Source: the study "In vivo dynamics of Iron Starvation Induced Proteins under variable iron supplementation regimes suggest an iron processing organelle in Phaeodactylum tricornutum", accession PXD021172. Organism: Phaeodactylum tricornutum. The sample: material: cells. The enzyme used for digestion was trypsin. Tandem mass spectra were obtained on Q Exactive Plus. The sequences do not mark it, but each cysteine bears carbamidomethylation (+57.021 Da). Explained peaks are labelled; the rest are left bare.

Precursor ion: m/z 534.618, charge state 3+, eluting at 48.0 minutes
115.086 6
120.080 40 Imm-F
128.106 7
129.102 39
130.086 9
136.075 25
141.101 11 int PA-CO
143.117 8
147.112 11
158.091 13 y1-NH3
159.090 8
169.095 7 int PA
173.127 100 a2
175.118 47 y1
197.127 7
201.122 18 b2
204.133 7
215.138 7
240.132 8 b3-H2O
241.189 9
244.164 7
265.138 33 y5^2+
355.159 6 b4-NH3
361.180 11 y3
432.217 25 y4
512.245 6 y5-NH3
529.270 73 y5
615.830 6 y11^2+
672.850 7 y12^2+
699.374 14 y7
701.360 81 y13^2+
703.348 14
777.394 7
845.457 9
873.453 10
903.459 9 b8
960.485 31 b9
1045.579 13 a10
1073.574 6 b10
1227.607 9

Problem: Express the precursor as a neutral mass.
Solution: 1600.832 Da, i.e. (m/z − 1.00728) × 3.

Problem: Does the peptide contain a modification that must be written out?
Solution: Negative.

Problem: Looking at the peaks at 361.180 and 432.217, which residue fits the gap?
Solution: Taking the difference yields 71.037, in agreement with alanine (A), residue mass 71.037.

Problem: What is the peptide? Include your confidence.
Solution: SLGNFRLDGIPAADR
Posterior probability: 99%

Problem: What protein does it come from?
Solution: Chaperone protein dnaK (dnaK, A0T0H7), residues 448 to 462.

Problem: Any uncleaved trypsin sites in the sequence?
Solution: 1 altogether: after R6.

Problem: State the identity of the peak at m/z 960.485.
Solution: The annotation at m/z 960.485 is b9, which stands for the first 9 residues (SLGNFRLDG), charge 1+.

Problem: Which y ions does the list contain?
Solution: y1, y3, y4, y5, y7, y11, y12 and y13.